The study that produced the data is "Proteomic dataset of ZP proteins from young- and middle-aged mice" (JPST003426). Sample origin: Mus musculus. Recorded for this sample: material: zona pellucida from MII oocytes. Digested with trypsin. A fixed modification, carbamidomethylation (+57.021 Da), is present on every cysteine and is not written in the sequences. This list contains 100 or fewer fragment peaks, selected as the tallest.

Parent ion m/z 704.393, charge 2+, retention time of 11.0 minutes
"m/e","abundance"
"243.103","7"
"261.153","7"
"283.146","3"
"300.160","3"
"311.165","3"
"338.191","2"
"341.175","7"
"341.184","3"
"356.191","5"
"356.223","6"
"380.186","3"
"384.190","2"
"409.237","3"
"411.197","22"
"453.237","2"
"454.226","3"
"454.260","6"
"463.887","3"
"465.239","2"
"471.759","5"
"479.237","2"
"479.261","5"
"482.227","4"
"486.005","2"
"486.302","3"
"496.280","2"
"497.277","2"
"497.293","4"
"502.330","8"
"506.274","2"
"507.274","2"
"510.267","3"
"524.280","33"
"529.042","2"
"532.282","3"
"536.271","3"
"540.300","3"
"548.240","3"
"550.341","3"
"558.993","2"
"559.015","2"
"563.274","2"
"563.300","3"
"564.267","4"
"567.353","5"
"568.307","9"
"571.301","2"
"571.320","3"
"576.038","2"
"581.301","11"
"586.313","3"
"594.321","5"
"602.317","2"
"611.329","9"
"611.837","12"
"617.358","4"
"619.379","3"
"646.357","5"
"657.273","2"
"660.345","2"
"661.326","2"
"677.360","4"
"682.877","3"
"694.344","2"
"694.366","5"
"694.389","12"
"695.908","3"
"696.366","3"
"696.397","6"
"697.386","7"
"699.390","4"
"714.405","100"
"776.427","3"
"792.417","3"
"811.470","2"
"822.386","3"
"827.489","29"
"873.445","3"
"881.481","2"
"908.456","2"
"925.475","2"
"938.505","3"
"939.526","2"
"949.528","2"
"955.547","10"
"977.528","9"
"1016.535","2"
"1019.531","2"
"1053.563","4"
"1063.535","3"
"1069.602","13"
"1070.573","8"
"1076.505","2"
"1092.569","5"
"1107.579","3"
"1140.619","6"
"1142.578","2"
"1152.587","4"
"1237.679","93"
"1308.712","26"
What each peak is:
261.153  y2
341.175  internal PDK
356.191  internal NQI
356.223  y3-18
411.197  internal PANQ
453.237  b5
454.226  internal QIPD
454.260  internal IPDK
502.330  y4
524.280  internal PANQI
564.267  b6-17
568.307  internal PDKLN
581.301  b6
617.358  y5
646.357  y12-17(2+)
677.360  b7-17
694.389  b7
696.397  y6-18
697.386  y6-17
714.405  y6
827.489  y7
938.505  y8-17
955.547  y8
1016.535  b10-18
1069.602  y9
1140.619  y10
1237.679  y11
1308.712  y12
Best candidate: VAPANQIPDKLNK (confidence 0.99)
Modified residues: none; Calculated monoisotopic mass: 1406.7882 Da; Share of listed intensity explained: 65%; Bonds covered: 10 of 12; From protein: Zona pellucida sperm-binding protein 3 (Zp3, P10761); Protein positions: 287-299; Measured neutral mass: 1406.771 Da; Residues whose order the peaks leave open: K10-L11, N12-K13